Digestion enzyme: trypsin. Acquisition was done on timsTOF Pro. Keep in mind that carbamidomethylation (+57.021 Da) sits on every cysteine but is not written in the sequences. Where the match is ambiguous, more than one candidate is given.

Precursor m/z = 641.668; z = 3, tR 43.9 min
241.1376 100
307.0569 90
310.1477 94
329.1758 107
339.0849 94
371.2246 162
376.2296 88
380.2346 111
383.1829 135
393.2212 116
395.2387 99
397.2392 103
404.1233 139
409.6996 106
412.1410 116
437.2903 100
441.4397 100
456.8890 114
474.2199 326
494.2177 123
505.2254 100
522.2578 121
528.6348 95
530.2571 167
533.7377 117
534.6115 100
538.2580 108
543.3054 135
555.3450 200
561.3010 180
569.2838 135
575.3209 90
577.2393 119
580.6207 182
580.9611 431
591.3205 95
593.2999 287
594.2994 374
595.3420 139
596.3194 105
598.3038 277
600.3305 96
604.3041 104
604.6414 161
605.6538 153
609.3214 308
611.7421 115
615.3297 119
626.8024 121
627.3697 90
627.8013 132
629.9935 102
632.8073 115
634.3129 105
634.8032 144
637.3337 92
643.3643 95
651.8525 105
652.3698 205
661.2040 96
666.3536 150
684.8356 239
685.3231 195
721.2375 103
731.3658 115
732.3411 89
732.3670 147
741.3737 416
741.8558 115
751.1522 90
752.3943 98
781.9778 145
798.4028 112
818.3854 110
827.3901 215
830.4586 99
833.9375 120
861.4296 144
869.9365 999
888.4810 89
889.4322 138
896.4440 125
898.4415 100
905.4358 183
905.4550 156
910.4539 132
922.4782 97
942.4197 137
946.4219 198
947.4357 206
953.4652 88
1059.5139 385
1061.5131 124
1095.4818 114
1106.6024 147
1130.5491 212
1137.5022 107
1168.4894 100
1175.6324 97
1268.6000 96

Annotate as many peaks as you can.
y3 +AFR 393.2212, y4 +E 522.2578, y5 +A 593.2999, y8 +ESH 946.4219, y9 +L 1059.5139, y9^2 530.2571, y10 +A 1130.5491, y11^2 +H 634.3129, y12^2 +T 684.8356, y13^2 +L 741.3737, y16^2 +GSL 869.9365, y17^2 +A 905.4550, b4 329.1758, b6 +LL 555.3450, b8^2 +TH 397.2392, b11 +ALE 1106.6024, y13-H2O^2 732.3670, y16-NH3^2 861.4296, y17-H2O^2 896.4440, b12-H2O 1175.6324, int THA 310.1477, int GSLL 371.2246

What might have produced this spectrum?
1. LAGSLLTHALESHAEAFR	confident